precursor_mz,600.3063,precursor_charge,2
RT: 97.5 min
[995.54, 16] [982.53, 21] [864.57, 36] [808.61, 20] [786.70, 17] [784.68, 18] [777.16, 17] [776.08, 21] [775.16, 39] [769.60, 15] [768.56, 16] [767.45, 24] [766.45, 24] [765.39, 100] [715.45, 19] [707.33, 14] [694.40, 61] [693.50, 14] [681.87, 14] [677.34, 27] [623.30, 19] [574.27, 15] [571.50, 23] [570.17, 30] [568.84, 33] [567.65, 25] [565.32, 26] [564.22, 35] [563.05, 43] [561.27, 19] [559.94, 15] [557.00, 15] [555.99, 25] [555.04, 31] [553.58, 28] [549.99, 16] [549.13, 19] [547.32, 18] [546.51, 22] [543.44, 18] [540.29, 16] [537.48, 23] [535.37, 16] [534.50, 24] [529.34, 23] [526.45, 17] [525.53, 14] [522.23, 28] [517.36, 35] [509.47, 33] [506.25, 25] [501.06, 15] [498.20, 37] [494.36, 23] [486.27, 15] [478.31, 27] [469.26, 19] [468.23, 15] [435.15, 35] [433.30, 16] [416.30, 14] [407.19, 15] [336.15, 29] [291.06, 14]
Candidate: GFMVAAEYLAK
Assignment confidence: 99%
Mods: none
Formula: C56H86N12O15S
Matched intensity: 30%
Bonds covered: 7 of 10
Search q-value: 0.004
Measured neutral mass: 1198.598 Da
Assignments: b(3) = 336.15 | a(4) = 407.19 | b(4) = 435.15 | y(4) = 494.36 | y(9) 2+ = 498.20 | b(5) = 506.25 | y(5) = 623.30 | y(6)-NH3 = 677.34 | y(6) = 694.40 | y(7) = 765.39 | y(7) isotope = 766.45 | y(8) = 864.57 | b(9) = 982.53 | y(9) = 995.54

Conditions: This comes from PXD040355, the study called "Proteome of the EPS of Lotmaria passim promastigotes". The sample: organism: Lotmaria passim; material: extracellular polymeric substances with extracellular vesicles from promastigotes; time: late-log phase; extract: 100,000 x g ultracentrifugation pellet, in-gel trypsin digest. Proteins were proteolysed with trypsin. Instrument: LTQ Orbitrap Velos, CID. Fragment tolerance: 0.5 m/z.